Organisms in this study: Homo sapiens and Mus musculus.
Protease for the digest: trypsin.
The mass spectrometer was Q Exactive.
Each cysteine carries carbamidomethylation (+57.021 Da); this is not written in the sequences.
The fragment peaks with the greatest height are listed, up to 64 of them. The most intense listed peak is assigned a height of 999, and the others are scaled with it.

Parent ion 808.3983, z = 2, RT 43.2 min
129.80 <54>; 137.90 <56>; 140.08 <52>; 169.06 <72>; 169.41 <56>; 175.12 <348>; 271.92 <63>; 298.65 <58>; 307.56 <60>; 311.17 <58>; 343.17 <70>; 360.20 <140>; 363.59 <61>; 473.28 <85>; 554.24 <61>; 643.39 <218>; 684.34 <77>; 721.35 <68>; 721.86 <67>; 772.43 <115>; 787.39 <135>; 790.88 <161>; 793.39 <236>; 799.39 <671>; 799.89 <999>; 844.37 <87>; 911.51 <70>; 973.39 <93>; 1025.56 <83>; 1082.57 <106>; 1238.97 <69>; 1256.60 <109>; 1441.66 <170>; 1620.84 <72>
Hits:
* SSGGGGGGGGGREGLLGQR	0.90
Mods: none | Molecular formula: C62H106N26O25 | Calculated mass: 1614.7822 Da | Share of listed intensity explained: 72% | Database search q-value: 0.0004 | Protein's organism: Homo sapiens | Order not fixed by the main ion series: S1-R12, G14-L15, G17-Q18
Explained peaks: 175.12 y1 | 343.17 y3-NH3 | 360.20 y3 | 473.28 y4 | 643.39 y6 | 684.34 y16-NH3(2+) | 721.35 b18(2+) | 772.43 y7 | 799.39 p-H2O(2+) | 799.89 p-NH3(2+) | 844.37 b12 | 911.51 y8-NH3 | 973.39 b13 | 1025.56 y10-NH3 | 1082.57 y11-NH3 | 1256.60 b16 | 1441.66 b18